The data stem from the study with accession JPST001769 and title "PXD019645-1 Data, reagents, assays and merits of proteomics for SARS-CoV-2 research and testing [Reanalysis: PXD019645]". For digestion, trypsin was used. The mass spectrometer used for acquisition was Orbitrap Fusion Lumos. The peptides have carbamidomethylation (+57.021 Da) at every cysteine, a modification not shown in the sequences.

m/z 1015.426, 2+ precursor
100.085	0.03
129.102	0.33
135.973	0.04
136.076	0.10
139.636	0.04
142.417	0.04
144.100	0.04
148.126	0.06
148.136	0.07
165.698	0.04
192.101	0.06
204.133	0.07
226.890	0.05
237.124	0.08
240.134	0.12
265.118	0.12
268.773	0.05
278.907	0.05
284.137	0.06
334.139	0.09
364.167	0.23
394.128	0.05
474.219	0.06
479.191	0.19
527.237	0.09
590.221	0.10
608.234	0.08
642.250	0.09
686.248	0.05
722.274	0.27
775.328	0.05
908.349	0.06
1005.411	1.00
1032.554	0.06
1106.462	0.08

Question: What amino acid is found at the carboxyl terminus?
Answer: That is lysine (K).

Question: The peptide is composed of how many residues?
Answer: The peptide is 17 residues long.

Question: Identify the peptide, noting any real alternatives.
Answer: YTSEKEEGTPWNEDCGK
Chance of being right: 99%

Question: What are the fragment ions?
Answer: 204.133 [y2], 364.167 [y3], 479.191 [y4], 608.234 [y5], 722.274 [y6], 908.349 [y7], 1005.411 [y8], 1106.462 [y9], 775.328 [y13++], 265.118 [b2], 129.102 [y1-H2O], 590.221 [y5-H2O], 334.139 [b3-H2O], 237.124 [a2], 284.137 [int PW], 474.219 [int SEKE], 642.250 [int PWNED], 136.076 [immonium Y]

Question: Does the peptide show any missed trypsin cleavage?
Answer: Missed cleavage count: 1; located after K5.

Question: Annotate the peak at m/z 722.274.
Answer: m/z 722.274 represents y6, namely the last 6 residues (NEDCGK), charge 1+.

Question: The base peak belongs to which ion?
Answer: m/z: 1005.411 | Ion: y8 | Description: the last 8 residues (PWNEDCGK), charge 1+